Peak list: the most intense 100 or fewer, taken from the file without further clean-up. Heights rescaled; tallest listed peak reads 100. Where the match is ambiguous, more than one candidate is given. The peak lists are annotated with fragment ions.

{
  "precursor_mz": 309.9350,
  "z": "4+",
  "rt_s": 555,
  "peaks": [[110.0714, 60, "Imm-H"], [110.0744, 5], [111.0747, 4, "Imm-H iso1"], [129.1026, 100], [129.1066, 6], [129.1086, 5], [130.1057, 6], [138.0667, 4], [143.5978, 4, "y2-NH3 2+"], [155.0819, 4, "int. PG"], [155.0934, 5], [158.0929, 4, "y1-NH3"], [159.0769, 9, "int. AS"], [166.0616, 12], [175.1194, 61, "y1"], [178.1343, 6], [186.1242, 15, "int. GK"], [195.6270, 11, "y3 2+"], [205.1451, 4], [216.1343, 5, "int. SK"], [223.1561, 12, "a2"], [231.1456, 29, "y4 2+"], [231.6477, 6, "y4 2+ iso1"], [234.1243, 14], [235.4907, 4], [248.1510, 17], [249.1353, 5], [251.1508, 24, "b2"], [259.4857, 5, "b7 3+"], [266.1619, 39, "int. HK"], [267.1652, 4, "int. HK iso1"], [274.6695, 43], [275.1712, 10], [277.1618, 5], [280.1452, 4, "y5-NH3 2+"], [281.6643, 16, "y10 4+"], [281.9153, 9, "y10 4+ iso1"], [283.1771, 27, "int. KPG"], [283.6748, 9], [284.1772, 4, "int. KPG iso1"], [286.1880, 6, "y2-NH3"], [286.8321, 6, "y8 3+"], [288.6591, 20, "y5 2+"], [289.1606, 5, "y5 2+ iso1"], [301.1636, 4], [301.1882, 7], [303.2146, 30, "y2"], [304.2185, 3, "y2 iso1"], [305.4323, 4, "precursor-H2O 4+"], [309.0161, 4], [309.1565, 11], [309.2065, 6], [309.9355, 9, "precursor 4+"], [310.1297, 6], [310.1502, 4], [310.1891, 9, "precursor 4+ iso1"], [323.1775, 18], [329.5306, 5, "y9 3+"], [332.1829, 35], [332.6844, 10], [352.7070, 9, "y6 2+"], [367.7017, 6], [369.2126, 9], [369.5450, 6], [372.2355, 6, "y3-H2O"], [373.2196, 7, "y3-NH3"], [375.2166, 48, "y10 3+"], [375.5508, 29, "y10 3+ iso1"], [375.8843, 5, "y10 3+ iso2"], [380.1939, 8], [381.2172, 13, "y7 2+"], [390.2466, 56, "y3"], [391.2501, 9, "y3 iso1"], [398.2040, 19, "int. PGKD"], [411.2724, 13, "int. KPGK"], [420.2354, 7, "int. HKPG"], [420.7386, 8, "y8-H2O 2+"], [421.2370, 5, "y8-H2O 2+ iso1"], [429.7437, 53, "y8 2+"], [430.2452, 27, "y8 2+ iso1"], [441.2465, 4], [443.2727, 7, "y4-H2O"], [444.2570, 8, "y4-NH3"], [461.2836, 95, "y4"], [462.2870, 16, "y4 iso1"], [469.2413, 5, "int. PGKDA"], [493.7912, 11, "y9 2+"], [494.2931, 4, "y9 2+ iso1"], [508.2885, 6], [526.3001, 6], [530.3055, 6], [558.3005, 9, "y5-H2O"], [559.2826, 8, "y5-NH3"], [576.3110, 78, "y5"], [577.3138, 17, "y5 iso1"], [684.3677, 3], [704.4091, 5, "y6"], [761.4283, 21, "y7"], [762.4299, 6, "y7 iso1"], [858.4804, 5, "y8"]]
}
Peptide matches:
1. LHKPGKDASKR	99%
Modifications: none
Molecular formula: C53H93N19O15
Explained intensity: 72%
Bonds covered: 10 of 10
Stretches of unproven order: none

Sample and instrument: This sample is of Homo sapiens origin. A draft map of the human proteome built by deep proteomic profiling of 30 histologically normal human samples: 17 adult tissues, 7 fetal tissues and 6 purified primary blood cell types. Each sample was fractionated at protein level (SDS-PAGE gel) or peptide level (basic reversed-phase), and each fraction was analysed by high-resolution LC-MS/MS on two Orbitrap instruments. Experimental condition: clinical group: histologically normal; time: adult; material: spinal cord; extract: SDS-PAGE gel protein fractionation; method: gel fractionation, LTQ Orbitrap Elite; fraction: 18. Digestion protease: trypsin. Spectra were acquired by HCD fragmentation.